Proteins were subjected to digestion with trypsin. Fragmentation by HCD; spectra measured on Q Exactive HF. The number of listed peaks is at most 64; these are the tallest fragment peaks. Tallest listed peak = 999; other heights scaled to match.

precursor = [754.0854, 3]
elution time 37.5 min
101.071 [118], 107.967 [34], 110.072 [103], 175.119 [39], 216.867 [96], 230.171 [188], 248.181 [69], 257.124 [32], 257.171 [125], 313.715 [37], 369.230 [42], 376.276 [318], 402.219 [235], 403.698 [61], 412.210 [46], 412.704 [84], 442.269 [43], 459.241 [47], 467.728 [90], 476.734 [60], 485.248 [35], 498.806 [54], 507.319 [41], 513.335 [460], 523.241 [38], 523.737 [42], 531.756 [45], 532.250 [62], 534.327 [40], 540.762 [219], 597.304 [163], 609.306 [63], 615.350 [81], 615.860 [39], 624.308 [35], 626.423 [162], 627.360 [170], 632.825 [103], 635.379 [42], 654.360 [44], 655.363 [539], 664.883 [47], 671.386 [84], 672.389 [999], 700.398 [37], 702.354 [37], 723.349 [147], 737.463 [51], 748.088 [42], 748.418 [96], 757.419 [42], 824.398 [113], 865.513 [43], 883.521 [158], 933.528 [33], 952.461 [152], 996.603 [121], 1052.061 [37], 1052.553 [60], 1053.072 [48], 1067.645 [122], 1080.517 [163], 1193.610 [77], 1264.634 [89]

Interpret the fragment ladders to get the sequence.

Taking the precursor at m/z 754.0854 with its charge of 3+, we get a neutral mass of 2259.234 Da.

The y series is read from the C-terminus and starts from water plus a proton (19.018):
y1 376.276: +357.258 = K(+229.16)
y2 513.335: +137.059 = H
y3 626.423: +113.088 = L/I
y5 883.521: +257.098 = a gap that could be A + W, or C(+57.02) + P, or E + Q
y6 996.603: +113.082 = L/I
y7 1067.645: +71.042 = A
Final y -> MH+: 1192.60 = an unread stretch

Stepping through the b ions from the N-terminus, beginning from a proton (1.007):
b? 609.306: +608.299 = an unread stretch
b? 723.349: +114.043 = N
b? 824.398: +101.049 = T
b? 952.461: +128.063 = Q
b? 1080.517: +128.056 = Q
b? 1193.610: +113.093 = L/I
b? 1264.634: +71.024 = A

Reading, N- to C-terminus: [608.299 Da]NTQQLAL[257.098 Da]LHK(tmt) (unresolved stretches are given as masses). Any L could be I.

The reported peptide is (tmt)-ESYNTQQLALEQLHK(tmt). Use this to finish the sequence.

608.299 = (tmt)-ESY (calculated 608.301)
257.098 = EQ (calculated 257.101)
Calculated mass 2259.226 Da; observed 2259.234 Da.

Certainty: very high, 99%
Peaks accounted for:
376.28	y1
513.34	y2
257.17	y2^2+
626.42	y3
313.72	y3^2+
883.52	y5
442.27	y5^2+
996.60	y6
498.81	y6^2+
1067.65	y7
534.33	y7^2+
609.31	b3
723.35	b4
824.40	b5
952.46	b6
1080.52	b7
1193.61	b8
1264.63	b9
737.46	y4-17
369.23	y4-17^2+
865.51	y5-18
748.09	p-18^3+
748.42	p-17^3+
101.07	immonium Q
110.07	immonium H
230.17	intact tag